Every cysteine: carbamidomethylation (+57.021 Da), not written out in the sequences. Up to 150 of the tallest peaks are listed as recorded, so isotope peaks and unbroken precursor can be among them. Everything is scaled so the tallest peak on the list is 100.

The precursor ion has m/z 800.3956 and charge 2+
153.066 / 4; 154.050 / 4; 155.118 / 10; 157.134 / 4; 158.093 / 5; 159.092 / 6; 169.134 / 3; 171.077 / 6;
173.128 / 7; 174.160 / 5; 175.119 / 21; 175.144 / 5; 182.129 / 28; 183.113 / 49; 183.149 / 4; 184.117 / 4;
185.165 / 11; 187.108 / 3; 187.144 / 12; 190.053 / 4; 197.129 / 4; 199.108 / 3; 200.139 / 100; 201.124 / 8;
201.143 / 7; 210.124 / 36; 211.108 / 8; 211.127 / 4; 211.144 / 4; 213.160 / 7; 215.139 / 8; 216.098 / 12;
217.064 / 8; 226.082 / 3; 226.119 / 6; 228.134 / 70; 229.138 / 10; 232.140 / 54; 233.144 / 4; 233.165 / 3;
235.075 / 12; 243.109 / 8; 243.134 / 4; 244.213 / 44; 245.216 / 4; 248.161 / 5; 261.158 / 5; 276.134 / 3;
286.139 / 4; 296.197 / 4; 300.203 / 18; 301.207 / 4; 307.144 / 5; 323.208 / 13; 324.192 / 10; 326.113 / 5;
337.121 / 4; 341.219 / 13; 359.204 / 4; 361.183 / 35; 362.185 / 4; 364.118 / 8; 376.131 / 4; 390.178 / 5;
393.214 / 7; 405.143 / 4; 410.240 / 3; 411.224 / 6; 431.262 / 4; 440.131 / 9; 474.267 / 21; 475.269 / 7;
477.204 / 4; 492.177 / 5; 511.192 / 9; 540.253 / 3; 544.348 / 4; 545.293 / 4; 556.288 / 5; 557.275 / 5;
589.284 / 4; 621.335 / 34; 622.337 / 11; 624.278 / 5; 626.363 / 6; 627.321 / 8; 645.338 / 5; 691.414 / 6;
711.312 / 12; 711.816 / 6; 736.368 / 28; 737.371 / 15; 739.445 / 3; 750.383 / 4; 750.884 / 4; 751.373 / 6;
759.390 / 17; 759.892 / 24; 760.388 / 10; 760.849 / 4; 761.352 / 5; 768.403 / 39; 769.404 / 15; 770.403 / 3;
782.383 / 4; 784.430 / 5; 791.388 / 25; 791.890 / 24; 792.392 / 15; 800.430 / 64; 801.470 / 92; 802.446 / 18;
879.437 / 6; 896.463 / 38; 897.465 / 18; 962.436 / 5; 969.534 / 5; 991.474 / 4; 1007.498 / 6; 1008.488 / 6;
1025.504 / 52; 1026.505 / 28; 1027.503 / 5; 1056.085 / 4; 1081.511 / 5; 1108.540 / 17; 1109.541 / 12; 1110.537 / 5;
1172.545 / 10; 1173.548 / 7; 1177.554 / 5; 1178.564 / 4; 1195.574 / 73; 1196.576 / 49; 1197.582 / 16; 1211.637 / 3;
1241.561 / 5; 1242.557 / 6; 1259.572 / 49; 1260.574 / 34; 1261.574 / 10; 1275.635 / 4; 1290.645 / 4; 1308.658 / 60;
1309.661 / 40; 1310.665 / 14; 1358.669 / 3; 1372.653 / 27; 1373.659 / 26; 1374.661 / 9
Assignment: QVISM[Oxidation]EQFFIEGR
P(correct): 99%
Also possible: none in contention
Formula: C71H110N18O22S | Monoisotopic mass: 1598.7763 Da | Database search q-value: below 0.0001 | Protein: Proteasome regulatory subunit, putative (EHI_200220, C4M7M7) | Position in protein: 48-60 | Organism: Entamoeba histolytica | Observed mass: 1598.777 Da | Order not shown by the fragments: none
Assigned peaks: 158.093 y1-NH3+, 173.128 int. IS-CO, 175.119 y1+, 183.113 int. IS-H2O, 184.117 int. IS-H2O iso1, 185.165 int. VI-CO, 200.139 a2+, 201.124 int. IS, 201.143 a2+ iso1, 210.124 b2-H2O+, 211.108 b2-NH3+, 211.127 b2-H2O+ iso1, 213.160 int. VI, 215.139 int. IE-CO, 217.064 int. SM[Oxidation]-H2O, 228.134 b2+, 229.138 b2+ iso1, 232.140 y2+, 233.144 y2+ iso1, 233.165 int. FI-CO, 235.075 int. SM[Oxidation], 243.134 int. IE, 261.158 int. FI, 276.134 int. QF, 323.208 b3-H2O+, 324.192 b3-NH3+, 341.219 b3+, 361.183 y3+, 362.185 y3+ iso1, 364.118 int. SM[Oxidation]E, 405.143 int. M[Oxidation]EQ, 410.240 b4-H2O+, 411.224 b4-NH3+, 474.267 y4+, 475.269 y4+ iso1, 477.204 int. ISM[Oxidation]E, 492.177 int. SM[Oxidation]EQ, 557.275 b5-H2O+, 621.335 y5+, 622.337 y5+ iso1, 736.368 y12++, 751.373 y6-NH3+, 768.403 y6+, 769.404 y6+ iso1, 770.403 y6+ iso2, 791.388 precursor-H2O++, 791.890 precursor-H2O++ iso1, 792.392 precursor-H2O++ iso2, 879.437 y7-NH3+, 896.463 y7+, 897.465 y7+ iso1, 962.436 b8-NH3+, 1007.498 y8-H2O+, 1025.504 y8+, 1026.505 y8+ iso1, 1027.503 y8+ iso2, 1108.540 y9-CH4SO+, 1109.541 y9-CH4SO+ iso1, 1110.537 y9-CH4SO+ iso2, 1172.545 y9+, 1173.548 y9+ iso1, 1195.574 y10-CH4SO+, 1196.576 y10-CH4SO+ iso1, 1197.582 y10-CH4SO+ iso2, 1241.561 y10-H2O+, 1242.557 y10-NH3+, 1259.572 y10+, 1260.574 y10+ iso1, 1261.574 y10+ iso2, 1308.658 y11-CH4SO+, 1309.661 y11-CH4SO+ iso1, 1310.665 y11-CH4SO+ iso2, 1372.653 y11+, 1373.659 y11+ iso1, 1374.661 y11+ iso2

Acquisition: The sample derives from Entamoeba histolytica HM-1:IMSS. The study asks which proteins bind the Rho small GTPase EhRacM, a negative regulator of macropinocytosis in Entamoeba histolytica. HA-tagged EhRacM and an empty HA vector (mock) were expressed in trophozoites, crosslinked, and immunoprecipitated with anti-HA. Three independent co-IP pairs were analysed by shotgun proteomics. Sample conditions: strain: HM-1:IMSS; material: trophozoites; genotype: HA-EhRacM overexpression; treatment: DSP crosslinking; medium: BIS medium; extract: anti-HA co-immunoprecipitation eluate. Digestion: trypsin. Recorded on Orbitrap Fusion Lumos.